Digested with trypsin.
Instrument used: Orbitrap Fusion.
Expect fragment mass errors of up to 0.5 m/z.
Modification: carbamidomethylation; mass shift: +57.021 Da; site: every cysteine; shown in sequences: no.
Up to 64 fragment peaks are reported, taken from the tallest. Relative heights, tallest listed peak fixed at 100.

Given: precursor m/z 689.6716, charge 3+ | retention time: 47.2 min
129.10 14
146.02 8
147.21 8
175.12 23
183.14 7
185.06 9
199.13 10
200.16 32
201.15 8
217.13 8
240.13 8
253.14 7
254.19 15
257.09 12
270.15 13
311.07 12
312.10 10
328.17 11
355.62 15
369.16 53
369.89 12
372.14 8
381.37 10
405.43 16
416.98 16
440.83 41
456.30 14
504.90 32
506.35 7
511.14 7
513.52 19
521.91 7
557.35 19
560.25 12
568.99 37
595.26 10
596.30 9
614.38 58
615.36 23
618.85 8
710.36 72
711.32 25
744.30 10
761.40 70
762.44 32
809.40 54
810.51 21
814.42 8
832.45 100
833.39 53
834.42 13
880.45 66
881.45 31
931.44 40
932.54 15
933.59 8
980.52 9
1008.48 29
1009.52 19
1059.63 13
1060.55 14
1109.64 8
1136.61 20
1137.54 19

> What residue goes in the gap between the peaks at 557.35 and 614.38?
They sit 57.03 apart, and that matches glycine (G) (residue mass 57.02).

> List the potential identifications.
1) RPDPEDVAQQVAFGTSGHR - 99%

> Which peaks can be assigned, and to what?
129.10 -> a1, 175.12 -> y1, 185.06 -> b3^2+ or y3^2+, 254.19 -> b2, 355.62 -> b6^2+, 369.16 -> y3 or b3, 381.37 -> y7^2+, 405.43 -> b7^2+, 416.98 -> y8^2+, 440.83 -> b8^2+, 456.30 -> y4, 504.90 -> b9^2+, 557.35 -> y5, 560.25 -> b10-17^2+ or b10-18^2+, 568.99 -> b10^2+, 595.26 -> b5, 614.38 -> y6, 615.36 -> y6 M+1, 710.36 -> b6, 711.32 -> b6 M+1, 744.30 -> y7-17, 761.40 -> y7, 762.44 -> y7 M+1, 809.40 -> b7, 810.51 -> b7 M+1, 814.42 -> y8-18, 832.45 -> y8, 833.39 -> y8 M+1, 880.45 -> b8, 881.45 -> b8 M+1, 931.44 -> y9, 932.54 -> y9 M+1, 1008.48 -> b9, 1009.52 -> b9 M+1, 1059.63 -> y10, 1136.61 -> b10

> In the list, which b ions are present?
b2, b5, b6, b7, b8, b9 and b10.

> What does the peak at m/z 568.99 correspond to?
m/z 568.99 is assigned as b10^2+, that is, the first 10 residues (RPDPEDVAQQ), charge 2+.